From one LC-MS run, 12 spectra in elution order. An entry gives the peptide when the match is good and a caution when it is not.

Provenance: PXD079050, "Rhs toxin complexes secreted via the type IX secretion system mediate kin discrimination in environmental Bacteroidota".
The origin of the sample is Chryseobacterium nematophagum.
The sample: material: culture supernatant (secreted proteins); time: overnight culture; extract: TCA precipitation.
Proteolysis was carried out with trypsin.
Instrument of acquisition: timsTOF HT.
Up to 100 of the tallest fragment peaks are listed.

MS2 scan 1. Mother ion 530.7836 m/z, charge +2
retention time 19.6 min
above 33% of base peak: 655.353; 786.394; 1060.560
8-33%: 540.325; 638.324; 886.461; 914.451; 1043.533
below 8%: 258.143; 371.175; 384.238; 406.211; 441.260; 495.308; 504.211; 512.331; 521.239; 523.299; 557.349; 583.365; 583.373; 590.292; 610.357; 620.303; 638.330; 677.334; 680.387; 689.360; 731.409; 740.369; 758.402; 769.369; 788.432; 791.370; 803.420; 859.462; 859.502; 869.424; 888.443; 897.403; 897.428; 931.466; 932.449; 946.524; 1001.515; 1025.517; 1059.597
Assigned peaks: 406.211 = y3 | 521.239 = y4 | 620.303 = y5 | 677.334 = y6 | 791.370 = y7 | 384.238 = b3 | 441.260 = b4 | 540.325 = b5 | 655.353 = b6 | 786.394 = b7 | 914.451 = b8 | 258.143 = y2-NH3 | 504.211 = y4-NH3 | 523.299 = b5-NH3 | 638.324 = b6-NH3 | 769.369 = b7-NH3 | 897.428 = b8-NH3 | 512.331 = a5 | 758.402 = a7 | 886.461 = a8 | 1060.560 = parent
Likeliest peptide: RLNGVDMQK, probability 99%
Measured neutral mass: 1059.553 Da

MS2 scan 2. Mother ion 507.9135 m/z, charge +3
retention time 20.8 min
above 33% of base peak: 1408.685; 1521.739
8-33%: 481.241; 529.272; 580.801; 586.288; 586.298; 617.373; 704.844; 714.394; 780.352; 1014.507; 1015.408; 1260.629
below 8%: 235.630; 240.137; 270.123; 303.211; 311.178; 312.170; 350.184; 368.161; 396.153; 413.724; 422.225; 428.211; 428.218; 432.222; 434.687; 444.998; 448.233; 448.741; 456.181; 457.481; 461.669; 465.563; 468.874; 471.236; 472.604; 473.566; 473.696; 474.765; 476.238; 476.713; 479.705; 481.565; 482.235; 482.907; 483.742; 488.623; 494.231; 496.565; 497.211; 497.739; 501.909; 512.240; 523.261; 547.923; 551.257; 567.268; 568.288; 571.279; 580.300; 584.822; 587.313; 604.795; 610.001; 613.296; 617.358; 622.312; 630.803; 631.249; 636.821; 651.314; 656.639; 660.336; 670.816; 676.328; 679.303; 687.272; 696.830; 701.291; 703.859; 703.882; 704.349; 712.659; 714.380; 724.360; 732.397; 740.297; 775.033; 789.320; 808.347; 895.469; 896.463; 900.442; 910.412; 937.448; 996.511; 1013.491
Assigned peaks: 303.211 = y2 | 617.373 = y5 | 732.397 = y6 | 895.469 = y7 | 448.233 = y7++ | 996.511 = y8 | 580.300 = y9++ | 1260.629 = y10 | 630.803 = y10++ | 704.349 = y11++ | 714.394 = y6-H2O | 571.279 = y9-H2O++ | 622.312 = y10-NH3++ | 501.909 = parent-H2O+++ | 1521.739 = parent
Likeliest peptide: NFTYTYDKGEKR, probability 90%
Measured neutral mass: 1520.719 Da

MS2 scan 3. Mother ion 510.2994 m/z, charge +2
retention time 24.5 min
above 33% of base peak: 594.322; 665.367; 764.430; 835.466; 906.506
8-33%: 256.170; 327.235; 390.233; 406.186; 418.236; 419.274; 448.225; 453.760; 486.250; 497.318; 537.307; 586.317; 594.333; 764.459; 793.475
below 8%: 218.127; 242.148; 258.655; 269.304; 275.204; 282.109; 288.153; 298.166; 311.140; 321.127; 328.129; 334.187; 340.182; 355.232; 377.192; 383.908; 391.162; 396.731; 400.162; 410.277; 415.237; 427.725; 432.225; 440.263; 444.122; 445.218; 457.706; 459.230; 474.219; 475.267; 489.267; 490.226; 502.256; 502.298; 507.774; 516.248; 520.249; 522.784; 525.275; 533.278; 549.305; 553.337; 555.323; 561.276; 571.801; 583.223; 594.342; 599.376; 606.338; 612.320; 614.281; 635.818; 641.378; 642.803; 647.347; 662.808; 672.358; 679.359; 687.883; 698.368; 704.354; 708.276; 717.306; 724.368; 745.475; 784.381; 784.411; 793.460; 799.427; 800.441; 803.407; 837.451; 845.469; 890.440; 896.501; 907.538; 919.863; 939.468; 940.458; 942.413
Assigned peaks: 275.204 = y2 | 390.233 = y3 | 537.307 = y4 | 594.322 = y5 | 665.367 = y6 | 764.430 = y7 | 835.466 = y8 | 418.236 = y8++ | 906.506 = y9 | 453.760 = y9++ | 256.170 = b3 | 355.232 = b4 | 647.347 = y6-H2O | 242.148 = AAV internal | 391.162 = AGFD internal
Likeliest peptide: IAAVAGFDKK, probability 99%
Measured neutral mass: 1018.584 Da

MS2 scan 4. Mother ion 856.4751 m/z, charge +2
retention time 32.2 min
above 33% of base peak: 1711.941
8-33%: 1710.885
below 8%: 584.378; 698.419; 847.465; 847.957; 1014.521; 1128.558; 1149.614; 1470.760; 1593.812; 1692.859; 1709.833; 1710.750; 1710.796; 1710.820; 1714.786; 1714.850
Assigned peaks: 1014.521 = y10 | 1128.558 = y11 | 1470.760 = y15 | 584.378 = b6 | 698.419 = b7 | 847.465 = parent-H2O++ | 847.957 = parent-NH3++ | 1711.941 = parent
Likeliest peptide: KLIGATNPAEAAEGTIR, probability 60%
Measured neutral mass: 1710.936 Da

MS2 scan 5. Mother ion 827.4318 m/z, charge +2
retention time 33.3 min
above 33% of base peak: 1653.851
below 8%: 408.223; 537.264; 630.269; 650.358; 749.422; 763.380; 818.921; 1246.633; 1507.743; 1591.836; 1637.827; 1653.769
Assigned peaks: 408.223 = y3 | 537.264 = y4 | 650.358 = y5 | 749.422 = y6 | 763.380 = y13++ | 630.269 = b6 | 1246.633 = b11 | 1507.743 = b13 | 818.921 = parent-NH3++ | 1653.851 = parent
Likeliest peptide: KGEEADFKVIEFNK, probability 90%
Protein match: Small ribosomal subunit protein bS1 (D1631_12990, A0A3M7L991)
Measured neutral mass: 1652.849 Da

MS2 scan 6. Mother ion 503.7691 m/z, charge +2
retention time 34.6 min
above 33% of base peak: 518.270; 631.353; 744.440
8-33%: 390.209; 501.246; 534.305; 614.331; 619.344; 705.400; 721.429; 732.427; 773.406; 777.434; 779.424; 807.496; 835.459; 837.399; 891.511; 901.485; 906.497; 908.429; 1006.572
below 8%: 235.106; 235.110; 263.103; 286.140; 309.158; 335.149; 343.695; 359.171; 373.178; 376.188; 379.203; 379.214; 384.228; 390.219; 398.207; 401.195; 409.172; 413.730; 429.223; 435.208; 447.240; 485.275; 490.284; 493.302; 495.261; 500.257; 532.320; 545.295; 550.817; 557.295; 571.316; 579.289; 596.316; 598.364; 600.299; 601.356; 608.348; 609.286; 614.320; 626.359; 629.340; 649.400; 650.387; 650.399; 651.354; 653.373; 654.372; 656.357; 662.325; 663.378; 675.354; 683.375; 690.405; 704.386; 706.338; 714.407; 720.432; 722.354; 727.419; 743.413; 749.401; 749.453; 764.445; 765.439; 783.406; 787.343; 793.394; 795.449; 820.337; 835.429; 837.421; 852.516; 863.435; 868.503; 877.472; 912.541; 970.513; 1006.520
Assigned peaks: 390.209 = y3 | 518.270 = y4 | 631.353 = y5 | 744.440 = y6 | 891.511 = y7 | 263.103 = b2 | 376.188 = b3 | 500.257 = y4-H2O | 501.246 = y4-NH3 | 614.331 = y5-NH3 | 727.419 = y6-NH3 | 600.299 = b5-NH3 | 235.106 = a2 | 495.261 = parent-NH3++
Likeliest peptide: DFLLQSQR, probability 99%
Protein match: Cytidylate kinase (cmk, A0A3M7LD92)
Measured neutral mass: 1005.524 Da

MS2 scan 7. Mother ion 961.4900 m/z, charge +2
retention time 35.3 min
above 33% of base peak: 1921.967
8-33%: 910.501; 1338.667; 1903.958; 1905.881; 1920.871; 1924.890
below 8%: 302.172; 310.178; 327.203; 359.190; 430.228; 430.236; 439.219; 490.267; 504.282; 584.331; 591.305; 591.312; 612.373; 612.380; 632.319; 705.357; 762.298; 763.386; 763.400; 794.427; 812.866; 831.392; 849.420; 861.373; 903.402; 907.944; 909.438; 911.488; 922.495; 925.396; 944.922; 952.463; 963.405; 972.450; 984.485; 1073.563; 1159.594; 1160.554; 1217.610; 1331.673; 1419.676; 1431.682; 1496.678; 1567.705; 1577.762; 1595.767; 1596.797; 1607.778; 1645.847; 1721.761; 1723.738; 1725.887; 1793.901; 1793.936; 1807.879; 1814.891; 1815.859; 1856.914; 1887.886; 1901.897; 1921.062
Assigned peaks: 612.373 = y6 | 910.501 = y9 | 1073.563 = y10 | 1217.610 = y12 | 1331.673 = y13 | 1595.767 = y15 | 327.203 = b3 | 490.267 = b4 | 591.312 = b5 | 705.357 = b6 | 849.420 = b8 | 1607.778 = b15 | 1577.762 = y15-H2O | 310.178 = b3-NH3 | 831.392 = b8-H2O | 1921.967 = parent
Likeliest peptide: NLVYTNGSYPSNPSIAPK, probability 90%
Protein match: Lipoprotein (D1632_07725, A0A3M7LBT5)
Measured neutral mass: 1920.965 Da
Looks chimeric with: EFKVEVNQGQPQVEYK (2+), giving 439.219 = y3 | 504.282 = b4 | 763.400 = y6 | 1645.847 = y14

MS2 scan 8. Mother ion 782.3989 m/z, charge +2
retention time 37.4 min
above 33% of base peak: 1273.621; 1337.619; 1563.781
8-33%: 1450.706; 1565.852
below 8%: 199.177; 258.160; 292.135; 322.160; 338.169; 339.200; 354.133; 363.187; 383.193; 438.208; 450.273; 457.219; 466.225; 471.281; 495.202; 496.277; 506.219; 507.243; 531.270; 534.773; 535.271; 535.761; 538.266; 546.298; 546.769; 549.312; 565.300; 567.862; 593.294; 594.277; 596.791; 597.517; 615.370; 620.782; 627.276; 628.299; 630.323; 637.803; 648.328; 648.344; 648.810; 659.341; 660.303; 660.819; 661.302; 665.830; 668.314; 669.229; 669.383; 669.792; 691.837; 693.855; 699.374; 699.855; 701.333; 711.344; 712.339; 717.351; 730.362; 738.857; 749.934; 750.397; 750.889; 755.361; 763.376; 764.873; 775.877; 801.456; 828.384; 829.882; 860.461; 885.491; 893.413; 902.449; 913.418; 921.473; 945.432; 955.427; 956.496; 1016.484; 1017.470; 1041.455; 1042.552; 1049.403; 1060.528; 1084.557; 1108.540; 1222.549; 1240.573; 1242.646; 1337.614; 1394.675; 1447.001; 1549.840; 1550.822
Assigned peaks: 322.160 = y2 | 712.339 = y5 | 955.427 = y7 | 1240.573 = y10 | 620.782 = y10++ | 1337.614 = y11 | 1450.706 = y12 | 496.277 = b5 | 1242.646 = b11 | 648.344 = y5-CH4SO | 763.376 = y6-CH4SO | 1222.549 = y10-H2O | 1273.621 = y11-CH4SO | 660.303 = y11-H2O++ | 717.351 = y12-NH3++ | 199.177 = a2 | 750.397 = parent-CH4SO++ | 1563.781 = parent
Likeliest peptide: LLPGDLQDKFDM(+15.99)R, probability 90%
Protein match: SDR family oxidoreductase (D1632_04455, A0A3M7LD36)
Measured neutral mass: 1562.783 Da

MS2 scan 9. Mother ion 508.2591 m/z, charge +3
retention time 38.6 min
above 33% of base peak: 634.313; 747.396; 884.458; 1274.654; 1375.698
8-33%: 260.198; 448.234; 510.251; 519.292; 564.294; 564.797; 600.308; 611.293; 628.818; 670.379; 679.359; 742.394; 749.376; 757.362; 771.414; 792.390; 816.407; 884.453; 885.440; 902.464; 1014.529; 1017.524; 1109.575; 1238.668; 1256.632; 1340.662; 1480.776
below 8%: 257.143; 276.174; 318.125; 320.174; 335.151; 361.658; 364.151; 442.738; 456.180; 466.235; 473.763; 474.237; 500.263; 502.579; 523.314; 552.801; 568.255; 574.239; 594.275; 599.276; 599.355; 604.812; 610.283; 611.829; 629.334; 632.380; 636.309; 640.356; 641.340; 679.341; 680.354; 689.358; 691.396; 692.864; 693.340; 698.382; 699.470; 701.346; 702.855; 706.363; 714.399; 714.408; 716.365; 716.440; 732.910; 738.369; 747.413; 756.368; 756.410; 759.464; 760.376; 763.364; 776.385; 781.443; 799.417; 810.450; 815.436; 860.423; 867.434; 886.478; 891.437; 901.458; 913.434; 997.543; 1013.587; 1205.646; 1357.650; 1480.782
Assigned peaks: 335.151 = y2 | 448.234 = y3 | 634.313 = y4 | 747.396 = y5 | 884.458 = y6 | 442.738 = y6++ | 564.294 = y8++ | 1274.654 = y9 | 1375.698 = y10 | 776.385 = b6 | 318.125 = y2-NH3 | 867.434 = y6-NH3 | 1109.575 = y8-H2O | 1256.632 = y9-H2O | 628.818 = y9-H2O++ | 679.341 = y10-H2O++ | 502.579 = parent-NH3+++ | 364.151 = TFD internal | 564.797 = y8++ 13C
Likeliest peptide: FTFDKHIWIC(+57.02)R, probability 99%
Protein match: Beta sliding clamp (dnaN, A0A3M7TGK3)
Measured neutral mass: 1521.755 Da

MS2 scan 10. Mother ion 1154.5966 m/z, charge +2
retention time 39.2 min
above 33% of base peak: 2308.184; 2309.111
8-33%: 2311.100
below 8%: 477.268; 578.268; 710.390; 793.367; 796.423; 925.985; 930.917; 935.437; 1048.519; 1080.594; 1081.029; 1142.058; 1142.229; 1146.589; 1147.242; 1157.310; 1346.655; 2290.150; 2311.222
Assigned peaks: 796.423 = y7 | 935.437 = y16++ | 1048.519 = y18++ | 2308.184 = parent
Likeliest peptide: LVILYTSNVDEQHSYIQSAK, probability 60%
Measured neutral mass: 2307.179 Da

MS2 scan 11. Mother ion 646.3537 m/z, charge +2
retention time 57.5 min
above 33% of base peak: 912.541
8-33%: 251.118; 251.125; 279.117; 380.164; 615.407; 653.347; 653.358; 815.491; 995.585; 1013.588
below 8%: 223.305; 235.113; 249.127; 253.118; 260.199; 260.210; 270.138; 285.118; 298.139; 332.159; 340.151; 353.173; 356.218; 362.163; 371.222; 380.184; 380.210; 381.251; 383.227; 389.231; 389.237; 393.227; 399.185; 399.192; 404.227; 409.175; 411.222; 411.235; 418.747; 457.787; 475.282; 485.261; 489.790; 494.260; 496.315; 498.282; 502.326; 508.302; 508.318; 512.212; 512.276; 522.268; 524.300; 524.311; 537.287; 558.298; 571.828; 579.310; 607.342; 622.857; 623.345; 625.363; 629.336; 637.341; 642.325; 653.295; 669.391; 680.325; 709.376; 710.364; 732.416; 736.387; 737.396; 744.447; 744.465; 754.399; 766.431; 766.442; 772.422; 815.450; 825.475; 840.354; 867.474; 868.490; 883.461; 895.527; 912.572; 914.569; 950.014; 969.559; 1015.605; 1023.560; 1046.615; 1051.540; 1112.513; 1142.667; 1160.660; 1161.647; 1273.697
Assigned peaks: 260.199 = y2 | 389.237 = y3 | 502.326 = y4 | 615.407 = y5 | 744.447 = y6 | 815.491 = y7 | 912.541 = y8 | 1013.588 = y9 | 1160.660 = y10 | 279.117 = b2 | 380.164 = b3 | 895.527 = y8-NH3 | 995.585 = y9-H2O | 571.828 = y10-H2O++ | 251.118 = a2 | 637.341 = parent-H2O++ | 298.139 = PAE internal | 356.218 = ELL internal | 399.185 = TPAE internal | 411.222 = PAEL internal | 485.261 = ELLE internal | 524.311 = PAELL internal | 653.347 = PAELLE internal
Likeliest peptide: MFTPAELLEIK, probability 99%
Measured neutral mass: 1290.693 Da

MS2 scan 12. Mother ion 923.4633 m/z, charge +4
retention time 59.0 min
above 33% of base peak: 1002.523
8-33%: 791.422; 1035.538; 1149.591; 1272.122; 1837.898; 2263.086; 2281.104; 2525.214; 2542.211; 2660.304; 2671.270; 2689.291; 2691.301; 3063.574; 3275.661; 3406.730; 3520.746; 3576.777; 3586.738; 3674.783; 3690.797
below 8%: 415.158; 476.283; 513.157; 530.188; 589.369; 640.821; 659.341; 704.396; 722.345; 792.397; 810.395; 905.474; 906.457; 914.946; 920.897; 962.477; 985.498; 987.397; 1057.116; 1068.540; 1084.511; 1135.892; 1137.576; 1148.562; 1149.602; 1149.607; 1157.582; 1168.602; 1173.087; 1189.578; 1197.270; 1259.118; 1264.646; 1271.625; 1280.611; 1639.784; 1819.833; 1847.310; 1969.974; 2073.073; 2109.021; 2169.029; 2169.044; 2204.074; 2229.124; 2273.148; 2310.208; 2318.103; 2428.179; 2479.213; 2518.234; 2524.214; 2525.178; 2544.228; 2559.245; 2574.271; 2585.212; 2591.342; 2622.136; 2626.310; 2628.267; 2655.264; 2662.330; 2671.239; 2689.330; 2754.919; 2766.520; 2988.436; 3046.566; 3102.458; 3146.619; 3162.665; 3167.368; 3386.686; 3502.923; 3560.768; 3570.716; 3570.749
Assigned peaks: 476.283 = y4 | 589.369 = y5 | 704.396 = y6 | 791.422 = y7 | 905.474 = y8 | 1002.523 = y9 | 1149.591 = y10 | 2591.342 = y22 | 1135.892 = y29+++ | 3576.777 = y31 | 415.158 = b4 | 530.188 = b5 | 987.397 = b9 | 1084.511 = b19++ | 2281.104 = b20 | 2428.179 = b21 | 2542.211 = b22 | 1271.625 = b22++ | 2689.291 = b23 | 3102.458 = b27 | 985.498 = y9-NH3 | 1137.576 = y19-H2O++ | 1173.087 = y20-H2O++ | 2574.271 = y22-NH3 | 513.157 = b5-NH3 | 2263.086 = b20-H2O | 2524.214 = b22-H2O | 2525.178 = b22-NH3 | 2671.270 = b23-H2O | 3690.797 = parent | 1272.122 = b22++ 13C | 2525.214 = b22-H2O 13C
Likeliest peptide: NGNEDVTQEIIDAKNEHFLIFNFPNSDISLTR, probability 99%
Protein match: Uncharacterized protein (D1632_06175, A0A3M7LB10)
Measured neutral mass: 3689.824 Da